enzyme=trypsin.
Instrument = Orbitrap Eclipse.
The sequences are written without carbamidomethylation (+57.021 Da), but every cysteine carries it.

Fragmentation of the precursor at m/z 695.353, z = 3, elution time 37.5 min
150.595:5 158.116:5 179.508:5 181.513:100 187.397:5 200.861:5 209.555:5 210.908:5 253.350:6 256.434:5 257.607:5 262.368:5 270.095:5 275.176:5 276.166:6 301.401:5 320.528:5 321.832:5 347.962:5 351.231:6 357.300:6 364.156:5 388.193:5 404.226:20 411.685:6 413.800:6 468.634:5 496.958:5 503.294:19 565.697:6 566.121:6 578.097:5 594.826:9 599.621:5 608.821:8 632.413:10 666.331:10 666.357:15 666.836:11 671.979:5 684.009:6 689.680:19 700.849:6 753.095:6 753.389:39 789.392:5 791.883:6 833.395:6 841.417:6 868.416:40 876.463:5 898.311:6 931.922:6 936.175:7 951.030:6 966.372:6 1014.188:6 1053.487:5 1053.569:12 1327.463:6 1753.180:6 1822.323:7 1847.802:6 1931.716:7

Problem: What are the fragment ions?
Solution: 276.17 = y(2); 404.23 = y(3); 503.29 = y(4); 608.82 = b(10) 2+; 632.41 = b(5); 666.33 = b(11) 2+; 666.36 = y(5); 666.84 = b(11) 2+ 13C; 689.68 = parent-NH3 3+; 700.85 = b(12)-H2O 2+; 753.39 = y(6); 868.42 = y(7); 1053.57 = b(9)

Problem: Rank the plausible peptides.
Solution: KKLVYYSGNYDSYVQTR
Confidence: 0.99

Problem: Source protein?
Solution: ABC transporter domain-containing protein (CHLRE_01g023787v5, A0A2K3E6A7), residues 312 to 328.

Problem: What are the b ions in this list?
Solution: b5, b9, b10 and b11.